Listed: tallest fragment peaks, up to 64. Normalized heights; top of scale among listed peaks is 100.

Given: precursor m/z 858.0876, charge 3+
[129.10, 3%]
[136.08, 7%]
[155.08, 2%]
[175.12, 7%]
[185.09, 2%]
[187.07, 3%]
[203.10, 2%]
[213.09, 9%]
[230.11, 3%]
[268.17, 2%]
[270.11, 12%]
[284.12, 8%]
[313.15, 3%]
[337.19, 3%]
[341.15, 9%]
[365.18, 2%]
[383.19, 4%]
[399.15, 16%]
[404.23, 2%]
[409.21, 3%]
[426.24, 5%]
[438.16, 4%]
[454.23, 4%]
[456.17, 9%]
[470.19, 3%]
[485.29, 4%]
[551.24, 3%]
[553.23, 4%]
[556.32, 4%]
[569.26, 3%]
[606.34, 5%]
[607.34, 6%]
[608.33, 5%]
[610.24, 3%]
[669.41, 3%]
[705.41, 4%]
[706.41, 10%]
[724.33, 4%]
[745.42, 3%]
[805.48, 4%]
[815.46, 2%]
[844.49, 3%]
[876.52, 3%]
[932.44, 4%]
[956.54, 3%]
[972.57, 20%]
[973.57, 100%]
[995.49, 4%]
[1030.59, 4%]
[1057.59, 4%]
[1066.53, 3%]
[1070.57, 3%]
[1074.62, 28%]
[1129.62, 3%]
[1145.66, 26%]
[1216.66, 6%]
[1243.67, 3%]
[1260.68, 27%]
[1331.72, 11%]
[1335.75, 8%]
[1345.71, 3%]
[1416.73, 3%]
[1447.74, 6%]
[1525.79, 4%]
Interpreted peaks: 175.12 is y1+ +R; 337.19 is y5++; 815.46 is y7+ +AA; 136.08 is imm Y
Rank 1: LVHGESGSETSYGDPLQAALAWQR (60%)

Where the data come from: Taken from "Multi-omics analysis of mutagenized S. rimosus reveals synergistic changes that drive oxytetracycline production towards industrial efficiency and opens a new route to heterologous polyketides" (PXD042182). organism=Streptomyces rimosus subsp. rimosus. Sample details: material: cells. The peptides result from digestion with trypsin. Analysis was carried out on Q Exactive HF. Fragments with a clear isotope pattern were recalculated as singly charged ions.